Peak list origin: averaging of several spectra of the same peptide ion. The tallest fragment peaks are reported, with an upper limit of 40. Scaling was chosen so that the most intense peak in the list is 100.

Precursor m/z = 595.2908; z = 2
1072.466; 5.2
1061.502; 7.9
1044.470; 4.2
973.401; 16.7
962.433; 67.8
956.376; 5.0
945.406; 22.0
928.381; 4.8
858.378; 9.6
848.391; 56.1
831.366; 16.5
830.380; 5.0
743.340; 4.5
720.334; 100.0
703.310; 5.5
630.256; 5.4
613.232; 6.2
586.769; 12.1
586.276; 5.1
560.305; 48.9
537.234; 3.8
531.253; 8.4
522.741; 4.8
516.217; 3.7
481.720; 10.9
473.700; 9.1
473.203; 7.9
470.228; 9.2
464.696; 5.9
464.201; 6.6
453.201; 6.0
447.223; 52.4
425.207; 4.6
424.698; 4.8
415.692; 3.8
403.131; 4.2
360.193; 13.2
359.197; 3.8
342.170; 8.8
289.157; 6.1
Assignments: 289.157 = y2 +NR, 360.193 = y3 +A, 447.223 = y4 +S, 560.305 = y5 +L, 720.334 = y6 +C(+57.02), 848.391 = y7 +Q, 424.698 = y7++, 962.433 = y8 +N, 481.720 = y8++, 1061.502 = y9 +V, 531.253 = y9++, 342.170 = b4, 470.228 = b5 +Q, 630.256 = b6 +C(+57.02), 743.340 = b7 +L, 703.310 = y6-NH3, 831.366 = y7-NH3, 415.692 = y7-H2O++, 945.406 = y8-NH3, 473.203 = y8-NH3++, 1044.470 = y9-NH3, 522.741 = y9-NH3++, 453.201 = b5-NH3, 613.232 = b6-NH3, 586.276 = precursor-H2O++, 586.769 = precursor-NH3++, 403.131 = internal-NQC(+57.02), 516.217 = internal-NQC(+57.02)L, 425.207 = y7++ M+1, 473.700 = y8-NH3++ M+1
Match: GAVNQC(+57.02)LSANR
How sure: very strong, 99%
Formula: C46H80N18O17S
Theoretical neutral mass: 1188.5670 Da
Explained intensity: 89%
Backbone bonds with an ion: 8 of 10
Order not shown by the fragments: G1-A2, N10-R11

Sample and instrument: The origin of the sample is Zea mays. Fragmentation type: CID.